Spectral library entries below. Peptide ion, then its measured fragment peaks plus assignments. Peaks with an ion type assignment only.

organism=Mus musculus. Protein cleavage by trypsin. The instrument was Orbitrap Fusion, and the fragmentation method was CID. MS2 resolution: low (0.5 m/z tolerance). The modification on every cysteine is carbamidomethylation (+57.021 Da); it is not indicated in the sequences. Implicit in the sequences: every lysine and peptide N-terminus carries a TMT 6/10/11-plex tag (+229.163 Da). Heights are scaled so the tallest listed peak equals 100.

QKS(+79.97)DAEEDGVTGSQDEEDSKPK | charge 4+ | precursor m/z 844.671
392.68 / 2 b3-H3PO4++; 450.30 / 12 b4-H3PO4++; 459.44 / 13 y4++; 473.30 / 5 y2; 499.21 / 4 b4++
615.02 / 3 b7-H3PO4++; 672.33 / 7 b8-H3PO4++; 820.48 / 100 parent-H3PO4++++; 889.92 / 7 y12++; 917.62 / 3 y4
968.33 / 34 y14++; 1025.57 / 3 y15++; 1090.26 / 5 y16++; 1190.49 / 14 y18++
Certainty: 0.99

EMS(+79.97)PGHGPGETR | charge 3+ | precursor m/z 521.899
276.16 / 10 y2; 377.19 / 6 y7++; 425.76 / 7 b6-H3PO4++; 454.32 / 28 y9++ or b7-H3PO4++; 474.68 / 8 b6++
489.31 / 100 parent-H3PO4+++; 515.86 / 10 parent-H2O+++; 559.28 / 20 y5; 560.22 / 6 y5 13C; 596.00 / 9 b10-H3PO4++
616.33 / 10 y6; 617.40 / 2 y6 13C; 644.93 / 15 b10++
Certainty: 0.99

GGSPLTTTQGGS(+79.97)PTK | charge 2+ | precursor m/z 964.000
376.34 / 2 y1; 459.27 / 2 y2-H2O; 574.52 / 10 y3; 700.54 / 1 y5-H3PO4; 843.73 / 3 b7
914.96 / 100 parent-H3PO4++; 1186.74 / 2 b11; 1255.58 / 12 b12-H3PO4; 1256.56 / 3 b12-H3PO4 13C
Certainty: 0.95